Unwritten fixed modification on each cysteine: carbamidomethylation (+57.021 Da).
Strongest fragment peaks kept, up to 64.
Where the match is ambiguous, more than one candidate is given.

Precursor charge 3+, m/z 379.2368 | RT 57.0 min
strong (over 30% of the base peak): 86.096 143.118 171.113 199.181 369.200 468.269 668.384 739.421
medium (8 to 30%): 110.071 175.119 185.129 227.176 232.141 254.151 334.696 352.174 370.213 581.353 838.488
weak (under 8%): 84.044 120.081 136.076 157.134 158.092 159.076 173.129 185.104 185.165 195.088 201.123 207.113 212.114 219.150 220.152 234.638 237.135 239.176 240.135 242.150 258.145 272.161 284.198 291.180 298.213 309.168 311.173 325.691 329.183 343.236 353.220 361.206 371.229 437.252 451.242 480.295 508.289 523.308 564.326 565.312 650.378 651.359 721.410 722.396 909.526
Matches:
1. LLAVASLVHGR	secure, 99%
Modifications: none; Chemical formula: C51H90N16O13; Mass error: +1.1 ppm; Backbone bonds with an ion: 9 of 10; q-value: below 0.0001; Organism: Toxoplasma gondii; Order taken from the database: none
Ions assigned: y7 739.421, L/I immonium 86.096, internal AV-CO 143.118, y6 668.384, a2 199.181, y4 468.269, y3 369.200, internal AV 171.113, y5 581.353, b2 227.176, y3-NH3 352.174, y2 232.141, H immonium 110.071, y1 175.119, y8 838.488, internal LA 185.129, internal ASL-H2O 254.151, y7^2+ 370.213, y6^2+ 334.696, internal LA-CO 157.134, y7-H2O 721.410, y7-NH3 722.396, y4^2+ 234.638, y3^2+ 185.104, internal SL-CO 173.129, internal AVA 242.150, y5^2+ 291.180, internal VH 237.135, y6-NH3 651.359, internal ASL 272.161, internal HG 195.088, y9 909.526, y4-NH3 451.242, internal VAS 258.145, internal SL 201.123, internal VAS-H2O 240.135, internal AS 159.076, y7-H2O^2+ 361.206, y6-H2O^2+ 325.691, internal VASL 371.229, b3 298.213, internal SLVH 437.252, internal LAV 284.198, y1-NH3 158.092, y6-H2O 650.378, internal AVAS 329.183, y5-NH3 564.326

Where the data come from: The origin of the sample is Toxoplasma gondii ME49. Recorded for this sample: strain: ME49; extract: in-gel tryptic digest. Protein digestion was performed with trypsin. Note that the instrument was Orbitrap Eclipse.